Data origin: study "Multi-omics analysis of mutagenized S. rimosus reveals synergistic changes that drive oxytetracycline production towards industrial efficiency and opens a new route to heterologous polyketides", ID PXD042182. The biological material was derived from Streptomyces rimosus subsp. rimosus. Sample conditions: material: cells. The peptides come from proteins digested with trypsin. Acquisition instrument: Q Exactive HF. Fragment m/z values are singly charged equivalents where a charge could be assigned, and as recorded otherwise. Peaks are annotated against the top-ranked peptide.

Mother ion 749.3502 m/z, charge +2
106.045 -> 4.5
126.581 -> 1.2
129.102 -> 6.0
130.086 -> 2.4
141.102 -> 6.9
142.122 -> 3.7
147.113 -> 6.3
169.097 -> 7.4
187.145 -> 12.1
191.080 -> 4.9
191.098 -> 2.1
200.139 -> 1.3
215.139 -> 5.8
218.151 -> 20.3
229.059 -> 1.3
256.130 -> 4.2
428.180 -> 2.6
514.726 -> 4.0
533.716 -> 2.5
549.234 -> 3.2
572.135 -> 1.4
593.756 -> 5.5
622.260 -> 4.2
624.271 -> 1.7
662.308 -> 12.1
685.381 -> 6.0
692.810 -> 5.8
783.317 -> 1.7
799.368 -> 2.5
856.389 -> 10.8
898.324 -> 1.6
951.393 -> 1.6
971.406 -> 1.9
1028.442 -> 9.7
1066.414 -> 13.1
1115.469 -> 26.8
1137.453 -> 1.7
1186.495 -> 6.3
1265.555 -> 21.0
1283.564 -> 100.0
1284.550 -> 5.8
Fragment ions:
ion	m/z
y1	147.11
y2	218.15
y8	662.31
y9	799.37
y10	856.39
y11	971.41
y12	1028.44
y12²⁺	514.73
y13	1115.47
y14	1186.50
y14²⁺	593.76
y15	1283.56
y16²⁺	692.81
b2	215.14
y1-H2O	129.10
y1-NH3	130.09
y2-H2O	200.14
y13-H2O²⁺	549.23
y15-H2O	1265.56
a2	187.15
int. PA-CO	141.10
int. PA	169.10
int. PAS	256.13
int. PASGD	428.18
Call: LTPASGDGHGSGGADAK (very strong)
Mods: none | Formula: C60H96N20O25 | Monoisotopic mass: 1496.6855 Da | Mass error: +0.2 ppm | Explained intensity: 83% | Bonds covered: 11 of 16 | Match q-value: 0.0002 | Protein match: YncI copper-binding domain-containing protein (SRIMR7_19120, A0ABY3Z1V5) | Measured neutral mass: 1496.686 Da